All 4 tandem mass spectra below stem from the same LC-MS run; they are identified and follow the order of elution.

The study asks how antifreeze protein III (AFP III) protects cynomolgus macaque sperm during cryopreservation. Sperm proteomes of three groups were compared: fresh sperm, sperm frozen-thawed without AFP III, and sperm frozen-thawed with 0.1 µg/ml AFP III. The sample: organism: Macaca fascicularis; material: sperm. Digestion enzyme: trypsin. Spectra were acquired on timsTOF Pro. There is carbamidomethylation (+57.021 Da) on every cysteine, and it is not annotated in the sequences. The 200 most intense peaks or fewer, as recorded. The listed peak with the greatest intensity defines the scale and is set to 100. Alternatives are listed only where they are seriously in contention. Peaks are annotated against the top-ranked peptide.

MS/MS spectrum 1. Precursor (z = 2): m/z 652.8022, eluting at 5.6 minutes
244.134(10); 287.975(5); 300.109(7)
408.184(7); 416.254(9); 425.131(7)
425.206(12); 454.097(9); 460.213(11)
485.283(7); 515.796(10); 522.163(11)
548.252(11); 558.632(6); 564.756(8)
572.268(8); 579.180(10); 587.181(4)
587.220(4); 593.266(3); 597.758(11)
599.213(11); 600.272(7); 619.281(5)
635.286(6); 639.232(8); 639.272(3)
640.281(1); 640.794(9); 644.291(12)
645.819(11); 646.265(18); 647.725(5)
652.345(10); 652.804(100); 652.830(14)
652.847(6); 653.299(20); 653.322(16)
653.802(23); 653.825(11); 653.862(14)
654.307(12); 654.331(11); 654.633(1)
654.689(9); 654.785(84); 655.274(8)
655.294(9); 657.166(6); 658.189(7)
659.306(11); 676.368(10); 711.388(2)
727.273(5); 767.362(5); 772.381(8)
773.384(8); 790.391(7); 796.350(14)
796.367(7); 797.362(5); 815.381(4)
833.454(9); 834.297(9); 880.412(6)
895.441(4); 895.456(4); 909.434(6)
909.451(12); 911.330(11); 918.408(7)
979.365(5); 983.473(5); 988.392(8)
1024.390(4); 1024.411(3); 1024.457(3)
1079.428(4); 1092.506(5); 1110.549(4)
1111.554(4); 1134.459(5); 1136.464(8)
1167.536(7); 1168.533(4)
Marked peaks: y3 +SYR (425.21) | y5 +FS (659.31) | y6 +H (796.37) | y7 +V (895.44) | y9 +QS (1110.55) | y10 +G (1167.54) | b8 (880.41) | y3-NH3 (408.18) | y9-H2O (1092.51) | prec-NH3++ (644.29) | prec++ (652.80) | y9 isotope (1111.55) | y10 isotope (1168.53)
Putative peptide: HGQSVHFSSYR 90%

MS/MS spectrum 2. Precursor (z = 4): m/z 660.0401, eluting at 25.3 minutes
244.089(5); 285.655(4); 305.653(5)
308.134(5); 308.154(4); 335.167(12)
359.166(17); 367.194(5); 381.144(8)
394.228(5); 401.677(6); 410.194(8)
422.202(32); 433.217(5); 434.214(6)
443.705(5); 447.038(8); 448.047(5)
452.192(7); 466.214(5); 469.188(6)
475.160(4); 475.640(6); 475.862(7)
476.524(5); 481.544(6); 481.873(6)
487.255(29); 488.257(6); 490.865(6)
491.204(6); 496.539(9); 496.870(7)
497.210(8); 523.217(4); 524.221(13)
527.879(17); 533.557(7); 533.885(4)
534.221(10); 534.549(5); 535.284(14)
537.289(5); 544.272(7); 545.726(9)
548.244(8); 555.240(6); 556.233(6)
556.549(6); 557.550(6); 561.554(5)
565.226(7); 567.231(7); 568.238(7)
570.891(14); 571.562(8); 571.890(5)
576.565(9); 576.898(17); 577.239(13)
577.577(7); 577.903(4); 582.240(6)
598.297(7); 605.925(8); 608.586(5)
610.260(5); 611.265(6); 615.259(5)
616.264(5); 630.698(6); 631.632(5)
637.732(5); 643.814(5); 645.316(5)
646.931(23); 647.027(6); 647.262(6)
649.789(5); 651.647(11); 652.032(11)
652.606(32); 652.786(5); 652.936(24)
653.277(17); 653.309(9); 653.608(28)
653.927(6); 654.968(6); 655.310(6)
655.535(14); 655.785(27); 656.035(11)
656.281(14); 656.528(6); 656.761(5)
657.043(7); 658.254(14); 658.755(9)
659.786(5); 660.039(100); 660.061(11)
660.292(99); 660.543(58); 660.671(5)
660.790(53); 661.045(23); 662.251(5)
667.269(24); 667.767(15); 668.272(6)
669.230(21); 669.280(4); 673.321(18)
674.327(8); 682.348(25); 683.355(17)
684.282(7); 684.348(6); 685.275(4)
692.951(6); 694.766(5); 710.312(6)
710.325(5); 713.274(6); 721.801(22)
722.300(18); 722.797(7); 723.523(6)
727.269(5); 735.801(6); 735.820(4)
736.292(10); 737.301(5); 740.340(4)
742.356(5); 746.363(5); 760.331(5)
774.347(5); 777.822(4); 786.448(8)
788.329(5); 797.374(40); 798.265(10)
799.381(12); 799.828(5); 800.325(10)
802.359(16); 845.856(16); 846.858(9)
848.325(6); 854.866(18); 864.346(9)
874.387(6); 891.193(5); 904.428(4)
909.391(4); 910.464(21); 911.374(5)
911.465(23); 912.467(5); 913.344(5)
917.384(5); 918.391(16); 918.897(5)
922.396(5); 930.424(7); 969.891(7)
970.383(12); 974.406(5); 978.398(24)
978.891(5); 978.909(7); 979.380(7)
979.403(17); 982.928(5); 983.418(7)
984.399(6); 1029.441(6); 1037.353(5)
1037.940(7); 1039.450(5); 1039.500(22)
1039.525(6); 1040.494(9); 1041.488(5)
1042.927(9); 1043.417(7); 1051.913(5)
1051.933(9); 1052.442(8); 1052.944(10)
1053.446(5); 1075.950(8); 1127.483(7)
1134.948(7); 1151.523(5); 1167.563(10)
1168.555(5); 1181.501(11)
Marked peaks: y3 +GMK (335.17) | y4 +S (422.20) | y5 +I (535.28) | y6 +F (682.35) | y7 +D (797.37) | y8 +L (910.46) | y9 +E (1039.50) | y10 +Q (1167.56) | y12++ +DH (710.33) | y13++ +Q (774.35) | y15++ +QC (918.39) | y16++ +E (982.93) | y18++ +GE (1075.95) | y19+++ +K (760.33) | b3 +RSD (359.17) | b4 +K (487.26) | b5 +G (544.27) | b6 +E (673.32) | b7 +E (802.36) | b7++ (401.68) | b8 +Q (930.42) | b9++ +C (545.73) | b11++ +QD (667.27) | b12++ +H (735.80) | b12+++ (490.87) | b13++ +Q (799.83) | b13+++ (533.56) | b14++ +E (864.35) | b14+++ (576.57) | b16++ +LD (978.40) | b16+++ (652.61) | b17++ +F (1051.93) | y11-H2O++ (643.81) | y14-NH3++ (845.86) | y15-H2O++ (909.39) | y16-NH3++ (974.41) | b11-H2O++ (658.25) | b16-NH3++ (969.89) | b17-H2O++ (1042.93) | prec-H2O++++ (655.54) | prec-NH3++++ (655.79) | prec++++ (660.04) | internal QD (244.09) | b4 isotope (488.26) | b12+++ isotope (491.20) | b14+++ isotope (576.90) | b16+++ isotope (652.94) | b16+++ 2nd isotope (653.28) | b16+++ 3rd isotope (653.61) | prec-NH3++++ isotope (656.04) | prec-NH3++++ 2nd isotope (656.28) | prec-NH3++++ 3rd isotope (656.53) | b11-H2O++ isotope (658.76) | prec++++ isotope (660.29) | prec++++ 2nd isotope (660.54) | prec++++ 3rd isotope (660.79) | b11++ isotope (667.77) | b11++ 2nd isotope (668.27) | b6 isotope (674.33) | y6 isotope (683.36) | y8 isotope (911.47) | y8 2nd isotope (912.47) | y15++ isotope (918.90) | b16++ isotope (978.89) | y9 isotope (1040.49) | b17++ isotope (1052.44) | b17++ 2nd isotope (1052.94) | b17++ 3rd isotope (1053.45)
Putative peptide: RSDKGEEQCQDHQELDFISGMK 99%

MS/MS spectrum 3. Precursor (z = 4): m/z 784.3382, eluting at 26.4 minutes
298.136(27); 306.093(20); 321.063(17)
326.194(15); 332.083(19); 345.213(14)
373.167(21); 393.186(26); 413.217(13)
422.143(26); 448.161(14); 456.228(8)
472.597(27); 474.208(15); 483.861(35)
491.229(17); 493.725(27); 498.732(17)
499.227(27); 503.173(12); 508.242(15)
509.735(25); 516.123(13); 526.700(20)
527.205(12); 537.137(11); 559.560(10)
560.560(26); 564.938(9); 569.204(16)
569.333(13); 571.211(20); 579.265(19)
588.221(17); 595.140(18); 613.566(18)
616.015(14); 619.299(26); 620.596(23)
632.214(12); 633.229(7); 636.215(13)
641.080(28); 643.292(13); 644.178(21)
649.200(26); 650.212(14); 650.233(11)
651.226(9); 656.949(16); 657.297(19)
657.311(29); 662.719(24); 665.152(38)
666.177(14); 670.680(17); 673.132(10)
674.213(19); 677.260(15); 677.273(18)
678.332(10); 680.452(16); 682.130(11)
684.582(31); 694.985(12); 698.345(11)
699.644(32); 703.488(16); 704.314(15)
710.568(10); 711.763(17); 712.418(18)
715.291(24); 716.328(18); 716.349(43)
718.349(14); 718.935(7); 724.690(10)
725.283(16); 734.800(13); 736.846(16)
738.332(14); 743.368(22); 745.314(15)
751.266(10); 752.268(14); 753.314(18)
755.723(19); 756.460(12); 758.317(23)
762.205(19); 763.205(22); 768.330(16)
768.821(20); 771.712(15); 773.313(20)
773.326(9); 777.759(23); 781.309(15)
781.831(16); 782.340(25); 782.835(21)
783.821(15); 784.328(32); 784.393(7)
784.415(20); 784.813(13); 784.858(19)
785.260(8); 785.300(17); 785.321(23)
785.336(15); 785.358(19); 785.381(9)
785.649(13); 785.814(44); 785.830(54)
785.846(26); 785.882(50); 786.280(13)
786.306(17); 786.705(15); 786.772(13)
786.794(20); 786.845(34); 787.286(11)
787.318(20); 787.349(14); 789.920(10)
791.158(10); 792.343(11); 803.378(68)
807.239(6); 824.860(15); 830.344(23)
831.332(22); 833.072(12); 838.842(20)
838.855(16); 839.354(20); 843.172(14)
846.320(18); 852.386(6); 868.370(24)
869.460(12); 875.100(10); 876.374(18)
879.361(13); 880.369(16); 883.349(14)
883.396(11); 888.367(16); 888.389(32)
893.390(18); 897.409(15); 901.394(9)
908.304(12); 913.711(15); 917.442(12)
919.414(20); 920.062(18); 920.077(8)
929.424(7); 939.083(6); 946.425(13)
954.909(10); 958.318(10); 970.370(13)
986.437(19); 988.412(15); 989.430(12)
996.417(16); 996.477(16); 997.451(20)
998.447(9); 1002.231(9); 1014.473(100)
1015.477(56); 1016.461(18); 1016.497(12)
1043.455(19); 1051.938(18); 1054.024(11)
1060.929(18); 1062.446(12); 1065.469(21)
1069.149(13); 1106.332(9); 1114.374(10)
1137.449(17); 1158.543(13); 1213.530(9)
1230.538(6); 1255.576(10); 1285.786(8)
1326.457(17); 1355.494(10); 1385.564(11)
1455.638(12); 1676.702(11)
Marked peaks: y5 (619.30) | y6 +P (716.35) | y7 +S (803.38) | y9 +PN (1014.47) | y11 +SE (1230.54) | y14++ +NVE (786.85) | b2 +CC (321.06) | b5 +SLE (650.21) | b6 +T (751.27) | b7 +K (879.36) | b12++ (725.28) | b13++ +L (781.83) | b14 +N (1676.70) | b14++ (838.86) | b15++ +V (888.39) | b17++ +ES (996.42) | b18++ +E (1060.93) | y3-NH3 (373.17) | y4-NH3 (474.21) | y6-H2O (698.35) | y7-H2O++ (393.19) | y9-H2O (996.48) | y9-NH3 (997.45) | y9-H2O++ (498.73) | y9-NH3++ (499.23) | y11-NH3 (1213.53) | y16-NH3++ (883.40) | b4-H2O (503.17) | b5-H2O (632.21) | b13-NH3++ (773.31) | b14-NH3++ (830.34) | b18-H2O++ (1051.94) | internal PECSP (571.21) | y14++ isotope (787.35) | b14++ isotope (839.35) | y9-NH3 isotope (998.45) | y9 isotope (1015.48)
Putative peptide: CCSLETKPECSPLNVESEPNSPQTQDK 90%

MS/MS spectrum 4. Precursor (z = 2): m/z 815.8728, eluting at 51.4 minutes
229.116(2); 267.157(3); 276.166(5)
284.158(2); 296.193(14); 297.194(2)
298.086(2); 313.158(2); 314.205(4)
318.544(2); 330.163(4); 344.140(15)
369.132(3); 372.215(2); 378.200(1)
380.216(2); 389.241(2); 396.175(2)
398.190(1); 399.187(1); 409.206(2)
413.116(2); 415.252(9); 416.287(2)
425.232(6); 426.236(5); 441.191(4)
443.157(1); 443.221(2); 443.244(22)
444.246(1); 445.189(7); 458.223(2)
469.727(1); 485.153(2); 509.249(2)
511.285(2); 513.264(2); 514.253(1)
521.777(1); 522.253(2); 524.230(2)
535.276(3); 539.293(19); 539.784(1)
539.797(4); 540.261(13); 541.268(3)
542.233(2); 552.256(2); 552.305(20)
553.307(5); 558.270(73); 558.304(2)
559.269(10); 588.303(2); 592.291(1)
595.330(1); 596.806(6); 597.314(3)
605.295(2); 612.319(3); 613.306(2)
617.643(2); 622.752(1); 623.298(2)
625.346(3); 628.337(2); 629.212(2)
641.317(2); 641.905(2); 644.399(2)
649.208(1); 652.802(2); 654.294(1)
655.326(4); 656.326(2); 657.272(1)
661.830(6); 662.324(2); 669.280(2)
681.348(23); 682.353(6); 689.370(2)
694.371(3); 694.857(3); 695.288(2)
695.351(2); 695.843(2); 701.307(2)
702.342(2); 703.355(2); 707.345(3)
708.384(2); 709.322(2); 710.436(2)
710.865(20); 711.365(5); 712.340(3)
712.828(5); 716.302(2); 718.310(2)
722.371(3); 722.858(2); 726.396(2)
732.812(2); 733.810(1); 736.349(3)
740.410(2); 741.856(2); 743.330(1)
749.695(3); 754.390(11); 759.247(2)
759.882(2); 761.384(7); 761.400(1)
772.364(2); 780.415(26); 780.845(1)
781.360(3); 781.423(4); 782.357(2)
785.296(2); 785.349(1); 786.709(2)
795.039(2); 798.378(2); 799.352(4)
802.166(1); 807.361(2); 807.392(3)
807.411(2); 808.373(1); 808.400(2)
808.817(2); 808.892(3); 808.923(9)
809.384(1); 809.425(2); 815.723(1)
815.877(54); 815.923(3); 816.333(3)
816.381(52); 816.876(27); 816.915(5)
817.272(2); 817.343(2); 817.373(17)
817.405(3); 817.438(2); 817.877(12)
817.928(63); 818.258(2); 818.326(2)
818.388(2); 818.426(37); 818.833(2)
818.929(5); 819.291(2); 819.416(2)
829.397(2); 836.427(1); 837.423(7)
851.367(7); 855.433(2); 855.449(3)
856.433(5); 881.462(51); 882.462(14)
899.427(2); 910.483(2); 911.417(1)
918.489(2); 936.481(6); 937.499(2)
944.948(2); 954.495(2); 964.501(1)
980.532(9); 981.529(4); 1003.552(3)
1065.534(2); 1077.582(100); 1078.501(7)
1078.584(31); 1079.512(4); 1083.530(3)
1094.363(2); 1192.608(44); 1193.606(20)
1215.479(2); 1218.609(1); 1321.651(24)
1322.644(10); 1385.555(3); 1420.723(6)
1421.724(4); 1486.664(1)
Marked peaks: y4 (416.29) | y6 +DL (644.40) | y7++ +D (380.22) | y9 +MI (1003.55) | b3 +AHC (369.13) | b7 (759.25) | b11 (1215.48) | b13 +LG (1385.56) | y12-NH3++ (623.30) | prec-NH3++ (807.36) | prec++ (815.88) | prec++ isotope (816.38) | prec++ 2nd isotope (816.88)
Putative peptide: AHCDGSMIDDLLGVK 90%